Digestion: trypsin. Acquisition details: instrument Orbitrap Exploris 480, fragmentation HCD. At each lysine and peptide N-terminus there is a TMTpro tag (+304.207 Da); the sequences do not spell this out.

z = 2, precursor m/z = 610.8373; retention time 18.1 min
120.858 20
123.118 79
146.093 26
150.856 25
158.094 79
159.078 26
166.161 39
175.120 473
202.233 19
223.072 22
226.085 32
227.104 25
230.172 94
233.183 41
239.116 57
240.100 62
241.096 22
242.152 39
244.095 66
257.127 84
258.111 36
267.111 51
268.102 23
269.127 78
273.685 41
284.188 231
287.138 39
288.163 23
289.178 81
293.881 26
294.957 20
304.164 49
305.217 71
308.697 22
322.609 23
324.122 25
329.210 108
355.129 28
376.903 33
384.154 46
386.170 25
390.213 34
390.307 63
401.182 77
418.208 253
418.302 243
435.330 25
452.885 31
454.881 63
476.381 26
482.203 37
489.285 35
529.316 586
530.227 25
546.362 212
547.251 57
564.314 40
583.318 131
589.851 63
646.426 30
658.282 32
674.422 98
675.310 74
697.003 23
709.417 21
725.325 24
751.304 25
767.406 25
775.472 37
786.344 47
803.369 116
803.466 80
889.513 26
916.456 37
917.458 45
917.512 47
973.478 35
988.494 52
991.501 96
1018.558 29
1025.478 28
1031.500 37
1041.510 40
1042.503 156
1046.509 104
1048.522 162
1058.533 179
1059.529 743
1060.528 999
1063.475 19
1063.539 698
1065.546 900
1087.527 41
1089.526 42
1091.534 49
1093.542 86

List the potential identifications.
LQQENER
ID confidence: 0.99

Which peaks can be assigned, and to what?
y1-NH3 at 158.094, y1 at 175.120, y2-NH3 at 287.138, y2 at 304.164, tag ion at 305.217, int(QQE) at 386.170, a1 at 390.307, y3-NH3 at 401.182, y3 at 418.208, b1 at 418.302, y4-NH3 at 530.227, b2 at 546.362, y4 at 547.251, a3 at 646.426, y5-NH3 at 658.282, b3 at 674.422, y5 at 675.310, a4 at 775.472, y6-NH3 at 786.344, y6 at 803.369, b4 at 803.466, a5 at 889.513, b5 at 917.512

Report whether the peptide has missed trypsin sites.
Zero.

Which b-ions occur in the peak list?
b1, b2, b3, b4 and b5.